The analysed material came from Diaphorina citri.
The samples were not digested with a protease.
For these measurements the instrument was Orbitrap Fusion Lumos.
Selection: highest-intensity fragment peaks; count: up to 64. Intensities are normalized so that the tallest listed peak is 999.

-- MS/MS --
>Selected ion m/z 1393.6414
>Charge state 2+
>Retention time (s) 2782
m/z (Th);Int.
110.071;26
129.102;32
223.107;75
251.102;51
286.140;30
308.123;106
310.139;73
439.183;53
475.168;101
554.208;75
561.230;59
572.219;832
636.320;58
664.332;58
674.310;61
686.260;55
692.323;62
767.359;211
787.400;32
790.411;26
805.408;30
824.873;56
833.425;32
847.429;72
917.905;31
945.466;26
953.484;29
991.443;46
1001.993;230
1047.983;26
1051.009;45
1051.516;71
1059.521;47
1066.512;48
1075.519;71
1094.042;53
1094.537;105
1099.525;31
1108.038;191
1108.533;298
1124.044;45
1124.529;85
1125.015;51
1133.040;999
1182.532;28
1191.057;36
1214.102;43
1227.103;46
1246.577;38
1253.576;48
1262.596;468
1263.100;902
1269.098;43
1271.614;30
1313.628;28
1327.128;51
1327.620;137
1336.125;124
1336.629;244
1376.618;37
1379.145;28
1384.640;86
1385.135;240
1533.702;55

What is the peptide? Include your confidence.
1. SYGVDGLIFGEDMRRYLQNPPDED 99%

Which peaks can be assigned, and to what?
a2 (223.11), b2 (251.10), int(DGL) (286.14), b3 (308.12), int(PPD) (310.14), int(PPDE) (439.18), y4 (475.17), y5-H2O (554.21), b6-H2O (561.23), y5 (572.22), a7 (664.33), b7-H2O (674.31), y6 (686.26), b7 (692.32), y12^2+ (767.36), b8-H2O (787.40), b8 (805.41), y13^2+ (824.87), y15^2+ (917.91), y16^2+ (991.44), y17^2+ (1047.98), b18^2+ (1051.01), b18^2+ isotope (1051.52), b19-NH3^2+ (1099.53), b19^2+ (1108.04), b19^2+ isotope (1108.53), y19-H2O^2+ (1124.04), y19-NH3^2+ (1124.53), y19^2+ (1133.04), y10 (1246.58), b12 (1253.58), b22^2+ (1262.60), b22^2+ isotope (1263.10), b23^2+ (1327.13), b23^2+ isotope (1327.62), p-H2O^2+ (1384.64), p-NH3^2+ (1385.14), y12 (1533.70)

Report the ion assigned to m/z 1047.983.
The ion y17^2+ gives the peak at m/z 1047.983; it corresponds to the last 17 residues (IFGEDMRRYLQNPPDED), charge 2+.

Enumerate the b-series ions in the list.
b2, b3, b7, b8, b12, b18, b19, b22 and b23.